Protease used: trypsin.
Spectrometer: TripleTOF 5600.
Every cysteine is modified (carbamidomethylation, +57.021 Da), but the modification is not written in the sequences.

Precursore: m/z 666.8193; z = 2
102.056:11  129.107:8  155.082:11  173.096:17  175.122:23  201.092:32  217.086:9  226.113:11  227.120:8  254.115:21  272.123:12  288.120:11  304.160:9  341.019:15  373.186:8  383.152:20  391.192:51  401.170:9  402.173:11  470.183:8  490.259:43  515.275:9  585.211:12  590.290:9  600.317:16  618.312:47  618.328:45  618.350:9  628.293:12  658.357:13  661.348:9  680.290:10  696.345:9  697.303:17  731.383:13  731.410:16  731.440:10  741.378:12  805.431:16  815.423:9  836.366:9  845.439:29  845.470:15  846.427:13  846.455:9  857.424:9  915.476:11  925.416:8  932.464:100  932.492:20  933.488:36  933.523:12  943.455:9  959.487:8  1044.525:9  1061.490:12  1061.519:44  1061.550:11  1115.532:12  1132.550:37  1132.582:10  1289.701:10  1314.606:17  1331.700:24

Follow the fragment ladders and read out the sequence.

With a charge of 2+, the precursor at m/z 666.8193 amounts to 1331.624 Da as a neutral molecule.

y ladder from the C-terminus, baseline water + proton = 19.018:
y1 175.122: +156.104 = R
y2 304.160: +129.038 = E
y3 391.192: +87.032 = S
y4 490.259: +99.067 = V
y5 618.328: +128.069 = Q
y6 731.410: +113.082 = L/I
y7 845.439: +114.029 = N
y9 1061.519: +216.080 = a gap that fits D + T, or E + S (order open)
y10 1132.550: +71.031 = A
Final y -> MH+: 200.08 = a gap that fits A + E (order open)

Series: b; read from: N-terminus; start: a proton (1.007):
b ion 272.123: +271.116 = a gap that fits D + R (order open)
b ion 401.170: +129.047 = E

The complement of y 845.439 lies 87.03 from b 401.170: S

So far the sequence reads <200.08>AESNLQVSER, with masses in place of the unread parts. Each L may be isoleucine.

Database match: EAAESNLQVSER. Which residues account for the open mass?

200.08 = EA (calculated 200.080)
Calculated mass 1331.632 Da; observed 1331.624 Da.

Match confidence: firm
Annotation: 175.122 = y1, 304.160 = y2, 391.192 = y3, 490.259 = y4, 618.328 = y5, 731.410 = y6, 845.439 = y7, 932.492 = y8, 1061.519 = y9, 1132.550 = y10, 272.123 = b3, 401.170 = b4, 373.186 = y3-18, 600.317 = y5-18, 1115.532 = y10-17, 254.115 = b3-18, 383.152 = b4-18, 470.183 = b5-18, 585.211 = b6-17, 697.303 = b7-18, 925.416 = b9-17, 102.056 = a1, 288.120 = int(AES)